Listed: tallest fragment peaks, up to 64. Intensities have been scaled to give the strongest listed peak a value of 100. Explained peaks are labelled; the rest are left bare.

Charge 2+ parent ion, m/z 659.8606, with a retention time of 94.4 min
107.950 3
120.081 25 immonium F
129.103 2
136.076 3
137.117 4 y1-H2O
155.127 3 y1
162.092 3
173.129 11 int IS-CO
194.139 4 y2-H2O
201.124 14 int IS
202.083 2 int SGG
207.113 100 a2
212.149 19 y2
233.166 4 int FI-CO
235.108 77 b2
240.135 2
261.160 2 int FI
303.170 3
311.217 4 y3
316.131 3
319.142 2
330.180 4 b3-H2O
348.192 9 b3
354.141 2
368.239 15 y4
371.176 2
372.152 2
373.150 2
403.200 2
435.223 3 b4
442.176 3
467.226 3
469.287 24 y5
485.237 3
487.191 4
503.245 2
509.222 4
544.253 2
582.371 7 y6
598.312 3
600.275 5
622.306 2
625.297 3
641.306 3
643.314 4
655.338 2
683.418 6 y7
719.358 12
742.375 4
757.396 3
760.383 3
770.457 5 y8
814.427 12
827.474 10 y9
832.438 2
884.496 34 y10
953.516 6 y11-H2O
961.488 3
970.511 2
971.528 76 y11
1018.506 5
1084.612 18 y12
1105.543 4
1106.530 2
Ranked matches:
* SFISGGSTITGVGK(+8.01) | 0.99
Modified residues: a heavy SILAC label on K14 | Monoisotopic mass: 1317.7020 Da | Share of listed intensity explained: 79% | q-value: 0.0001 | Protein: Hepatocyte growth factor receptor (MET, P08581) | Protein positions: 752-765 | Order taken from the database: S1-F2

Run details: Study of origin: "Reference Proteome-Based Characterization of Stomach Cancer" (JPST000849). The analysed material came from Homo sapiens. Sample conditions: strain: MKN-74; material: cells; health: stomach cancer; fraction: fraction 7. The proteins had been digested by trypsin. Acquisition: HCD on Q Exactive.